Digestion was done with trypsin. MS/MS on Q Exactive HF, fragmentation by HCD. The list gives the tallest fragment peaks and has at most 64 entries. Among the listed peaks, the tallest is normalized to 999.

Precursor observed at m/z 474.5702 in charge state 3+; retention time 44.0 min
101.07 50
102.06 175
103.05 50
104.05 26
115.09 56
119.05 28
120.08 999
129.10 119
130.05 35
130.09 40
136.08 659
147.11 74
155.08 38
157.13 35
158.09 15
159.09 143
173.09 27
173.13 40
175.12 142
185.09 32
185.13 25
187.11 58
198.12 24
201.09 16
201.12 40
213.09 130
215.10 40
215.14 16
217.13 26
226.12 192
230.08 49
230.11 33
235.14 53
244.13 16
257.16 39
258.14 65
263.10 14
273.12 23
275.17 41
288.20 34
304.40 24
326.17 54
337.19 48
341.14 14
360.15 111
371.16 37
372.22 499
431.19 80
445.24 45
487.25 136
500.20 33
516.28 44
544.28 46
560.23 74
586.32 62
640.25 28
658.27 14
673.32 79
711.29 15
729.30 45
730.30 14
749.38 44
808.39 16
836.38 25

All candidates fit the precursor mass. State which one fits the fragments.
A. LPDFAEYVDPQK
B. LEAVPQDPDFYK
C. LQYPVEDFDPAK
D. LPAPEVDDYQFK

(A)

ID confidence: 0.99
Labelled peaks: immonium Q = 101.07, immonium E = 102.06, immonium F = 120.08, y1-H2O = 129.10, y1-NH3 = 130.09, immonium Y = 136.08, y1 = 147.11, internal AE-CO = 173.09, internal PD-CO = 185.09, internal VD-CO = 187.11, internal PQ-CO = 198.12, internal AE = 201.09, internal PD = 213.09, internal VD = 215.10, internal PQ = 226.12, y4^2+ = 244.13, y2-H2O = 257.16, y2-NH3 = 258.14, internal DF = 263.10, y2 = 275.17, b3 = 326.17, internal DPQ = 341.14, internal PDF = 360.15, y3 = 372.22, internal PDFA = 431.19, y4 = 487.25, a5 = 516.28, b5 = 544.28, internal PDFAE = 560.23, y5 = 586.32, b6 = 673.32, y6 = 749.38, a7 = 808.39, b7 = 836.38